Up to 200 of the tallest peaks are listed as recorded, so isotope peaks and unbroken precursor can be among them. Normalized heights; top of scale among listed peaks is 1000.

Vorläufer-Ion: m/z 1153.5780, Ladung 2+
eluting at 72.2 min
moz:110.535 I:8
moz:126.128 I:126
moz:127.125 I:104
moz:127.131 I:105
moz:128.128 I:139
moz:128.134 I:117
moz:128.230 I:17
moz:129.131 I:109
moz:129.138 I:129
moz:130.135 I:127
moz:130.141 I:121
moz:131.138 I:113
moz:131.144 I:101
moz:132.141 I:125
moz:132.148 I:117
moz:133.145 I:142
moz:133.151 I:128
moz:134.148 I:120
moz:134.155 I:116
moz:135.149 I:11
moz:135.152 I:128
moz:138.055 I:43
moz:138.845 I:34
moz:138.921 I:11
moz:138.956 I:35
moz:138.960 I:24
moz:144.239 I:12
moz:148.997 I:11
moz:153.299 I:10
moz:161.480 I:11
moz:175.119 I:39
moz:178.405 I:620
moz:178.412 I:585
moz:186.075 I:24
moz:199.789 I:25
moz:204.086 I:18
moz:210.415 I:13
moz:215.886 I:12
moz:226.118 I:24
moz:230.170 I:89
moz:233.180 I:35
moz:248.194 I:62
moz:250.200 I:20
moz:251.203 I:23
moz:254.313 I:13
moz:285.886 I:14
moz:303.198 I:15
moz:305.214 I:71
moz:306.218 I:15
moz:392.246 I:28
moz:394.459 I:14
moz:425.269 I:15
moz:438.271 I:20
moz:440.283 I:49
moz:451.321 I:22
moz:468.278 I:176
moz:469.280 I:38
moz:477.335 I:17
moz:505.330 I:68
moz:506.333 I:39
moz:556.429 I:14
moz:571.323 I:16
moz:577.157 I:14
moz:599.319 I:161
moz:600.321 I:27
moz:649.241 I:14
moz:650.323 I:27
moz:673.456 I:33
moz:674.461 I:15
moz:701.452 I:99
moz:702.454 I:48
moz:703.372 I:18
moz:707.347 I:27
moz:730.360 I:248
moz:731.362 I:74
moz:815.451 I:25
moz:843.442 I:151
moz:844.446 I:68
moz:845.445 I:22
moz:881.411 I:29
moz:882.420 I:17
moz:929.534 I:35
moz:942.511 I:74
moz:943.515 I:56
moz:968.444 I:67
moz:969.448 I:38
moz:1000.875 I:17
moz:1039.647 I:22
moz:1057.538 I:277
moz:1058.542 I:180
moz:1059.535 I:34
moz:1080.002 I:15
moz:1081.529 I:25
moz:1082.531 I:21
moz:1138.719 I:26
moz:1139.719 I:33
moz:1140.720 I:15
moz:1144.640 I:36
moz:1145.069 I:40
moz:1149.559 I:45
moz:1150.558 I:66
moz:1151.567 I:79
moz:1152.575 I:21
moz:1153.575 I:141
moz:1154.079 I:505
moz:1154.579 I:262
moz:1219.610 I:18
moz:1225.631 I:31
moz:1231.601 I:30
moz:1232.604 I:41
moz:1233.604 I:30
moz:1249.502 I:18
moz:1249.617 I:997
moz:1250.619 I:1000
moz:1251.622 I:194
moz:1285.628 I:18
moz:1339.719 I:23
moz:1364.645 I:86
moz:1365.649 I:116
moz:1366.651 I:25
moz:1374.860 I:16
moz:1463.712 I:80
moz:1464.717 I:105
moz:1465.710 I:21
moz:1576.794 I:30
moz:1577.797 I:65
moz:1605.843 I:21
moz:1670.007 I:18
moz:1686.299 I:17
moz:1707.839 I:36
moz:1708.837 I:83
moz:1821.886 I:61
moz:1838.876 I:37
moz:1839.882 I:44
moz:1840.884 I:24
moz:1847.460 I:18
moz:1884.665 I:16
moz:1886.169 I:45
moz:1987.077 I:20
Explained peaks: 175.12 y_1; 650.32 y_6; 707.35 y_7; 881.41 y_9; 968.44 y_10; 1081.53 y_11; 1249.62 y_13; 1364.65 y_14; 1463.71 y_15; 1576.79 y_16; 1707.84 y_17; 1838.88 y_18; 468.28 b_1; 599.32 b_2; 730.36 b_3; 843.44 b_4; 942.51 b_5; 1057.54 b_6; 1225.63 b_8; 1231.60 y_13-18; 440.28 a_1; 571.32 a_2; 815.45 a_4; 1145.07 prec-17(2+); 1153.58 prec(2+); 226.12 internal GPA; 305.21 whole tag; 126.13 reporter; 127.13 reporter; 127.13 reporter; 128.13 reporter; 128.13 reporter; 129.13 reporter; 129.14 reporter; 130.14 reporter; 130.14 reporter; 131.14 reporter; 131.14 reporter; 132.14 reporter; 132.15 reporter; 133.15 reporter; 133.15 reporter; 134.15 reporter; 134.16 reporter; 135.15 reporter; 135.15 reporter; 306.22 whole tag M+1; 469.28 b_1 M+1; 600.32 b_2 M+1; 731.36 b_3 M+1; 844.45 b_4 M+1; 845.45 b_4 M+2; 882.42 y_9 M+1; 943.52 b_5 M+1; 969.45 y_10 M+1; 1058.54 b_6 M+1; 1082.53 y_11 M+1; 1232.60 y_13-18 M+1; 1233.60 y_13-18 M+2; 1250.62 y_13 M+1; 1251.62 y_13 M+2; 1365.65 y_14 M+1; 1366.65 y_14 M+2; 1464.72 y_15 M+1; 1465.71 y_15 M+2; 1839.88 y_18 M+1; 1840.88 y_18 M+2
Proposed peptide: [TMTpro]-YMMIVDPAISSSGPAGSYR
Probability correct: 99%
Mods: a TMTpro tag on the N-terminus | Calculated mass: 2305.1407 Da | Precursor error: +0.3 ppm | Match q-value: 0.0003 | Source protein: Lysosomal alpha-glucosidase (GAA, P10253) | Location: 438-456 | Organism: Homo sapiens | Observed mass: 2305.141 Da

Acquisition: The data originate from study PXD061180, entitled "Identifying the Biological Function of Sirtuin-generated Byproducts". The sample derives from Homo sapiens. Experimental condition: strain: HCT116; material: cell lysate; extract: soluble fraction after 48-58 °C heat gradient; multiplexed treatments: water control, O-acetyl-ADP-ribose, ADP-ribose, nicotinamide, NAD, AMP (1 mM each). Peptides were generated by digestion with trypsin. Run on Orbitrap Fusion Lumos, fragmented with HCD.